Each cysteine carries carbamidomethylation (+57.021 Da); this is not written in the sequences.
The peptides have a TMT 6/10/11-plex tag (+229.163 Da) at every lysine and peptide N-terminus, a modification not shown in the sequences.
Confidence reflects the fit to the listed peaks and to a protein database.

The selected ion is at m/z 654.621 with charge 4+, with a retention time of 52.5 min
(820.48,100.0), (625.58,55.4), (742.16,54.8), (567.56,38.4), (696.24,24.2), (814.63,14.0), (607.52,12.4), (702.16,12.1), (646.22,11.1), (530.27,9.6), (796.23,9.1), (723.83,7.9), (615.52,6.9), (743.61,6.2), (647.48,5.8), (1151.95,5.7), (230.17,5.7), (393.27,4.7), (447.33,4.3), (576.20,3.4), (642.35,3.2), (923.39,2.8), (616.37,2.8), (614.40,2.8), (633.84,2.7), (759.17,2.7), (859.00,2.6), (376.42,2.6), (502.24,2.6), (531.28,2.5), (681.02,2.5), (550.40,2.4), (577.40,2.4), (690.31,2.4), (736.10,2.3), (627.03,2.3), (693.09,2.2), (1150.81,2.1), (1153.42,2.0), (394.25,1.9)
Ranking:
1. YHPDKNPGDKEAEAK	99%
Intensity explained: 29%
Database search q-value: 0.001
Neutral mass: 2614.455 Da
Order taken from the database: P3-K5, P7-D9, K10-E11
Fragment assignments: y1 (376.42), b1 (393.27), y2 (447.33), a2 (502.24), b2 (530.27), b2 iso1 (531.28), b5++ (550.40), y6++ (567.56), y3 (576.20), b6++ (607.52), y4 (647.48), y13+++ (696.24), y9++ (702.16), y10++ (759.17)

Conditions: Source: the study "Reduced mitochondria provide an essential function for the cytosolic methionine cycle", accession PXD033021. The biological source of the sample is Paratrimastix pyriformis. Sample details: material: cells; tmt channels: differential centrifugation subcellular fractions (LOPIT). Proteins were digested with trypsin. Mass spectrometer: Orbitrap Fusion. Fragmentation method: CID. MS2 resolution: low (0.5 m/z tolerance).